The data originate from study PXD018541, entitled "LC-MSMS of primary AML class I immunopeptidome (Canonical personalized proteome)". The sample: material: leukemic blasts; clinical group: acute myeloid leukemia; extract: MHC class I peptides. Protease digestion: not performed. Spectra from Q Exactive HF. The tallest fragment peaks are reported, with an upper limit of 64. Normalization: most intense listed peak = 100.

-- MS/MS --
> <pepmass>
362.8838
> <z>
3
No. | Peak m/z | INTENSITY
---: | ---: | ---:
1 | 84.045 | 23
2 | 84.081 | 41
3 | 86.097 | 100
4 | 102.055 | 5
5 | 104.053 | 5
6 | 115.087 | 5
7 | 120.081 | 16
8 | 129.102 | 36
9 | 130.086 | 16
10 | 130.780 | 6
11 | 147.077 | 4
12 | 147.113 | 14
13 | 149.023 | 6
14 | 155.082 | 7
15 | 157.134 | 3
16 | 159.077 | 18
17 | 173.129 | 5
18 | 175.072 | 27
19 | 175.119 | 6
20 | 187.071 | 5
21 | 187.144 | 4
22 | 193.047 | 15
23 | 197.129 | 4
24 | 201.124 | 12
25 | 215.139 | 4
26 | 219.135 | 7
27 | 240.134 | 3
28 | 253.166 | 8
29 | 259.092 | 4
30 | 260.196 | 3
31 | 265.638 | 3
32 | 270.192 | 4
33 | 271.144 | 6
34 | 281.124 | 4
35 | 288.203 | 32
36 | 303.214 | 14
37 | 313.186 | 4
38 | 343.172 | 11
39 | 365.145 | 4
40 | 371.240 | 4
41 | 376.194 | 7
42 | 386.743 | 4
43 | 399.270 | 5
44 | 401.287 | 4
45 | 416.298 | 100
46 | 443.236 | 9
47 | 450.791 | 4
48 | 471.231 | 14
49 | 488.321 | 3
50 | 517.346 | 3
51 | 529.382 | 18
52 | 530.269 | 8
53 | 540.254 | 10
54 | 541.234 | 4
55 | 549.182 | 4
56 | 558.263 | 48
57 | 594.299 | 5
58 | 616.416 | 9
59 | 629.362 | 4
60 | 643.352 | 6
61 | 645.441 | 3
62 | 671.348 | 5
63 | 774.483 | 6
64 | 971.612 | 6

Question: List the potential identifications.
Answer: DARQSIIRK - 0.99

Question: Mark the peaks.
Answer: 84.045 Imm-Q-NH3, 84.081 Imm-K-NH3, 86.097 Imm-L/I, 129.102 y1-H2O, 130.086 y1-NH3, 147.113 y1, 159.077 a2, 173.129 int SI-CO, 187.071 b2, 201.124 int SI, 270.192 int IR, 303.214 y2, 343.172 b3, 399.270 y3-NH3, 416.298 y3, 443.236 a4, 450.791 y7^2, 471.231 b4, 529.382 y4, 530.269 a5, 540.254 b5-H2O, 541.234 b5-NH3, 558.263 b5, 616.416 y5, 643.352 a6, 671.348 b6, 971.612 y8

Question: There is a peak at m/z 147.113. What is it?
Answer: The ion y1 gives the peak at m/z 147.113; it corresponds to the last residue (K), charge 1+.

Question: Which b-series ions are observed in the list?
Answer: b2, b3, b4, b5 and b6.

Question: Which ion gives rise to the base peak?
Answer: The peak at m/z 86.097 is assigned to Imm-L/I, which represents the immonium ion of leucine or isoleucine.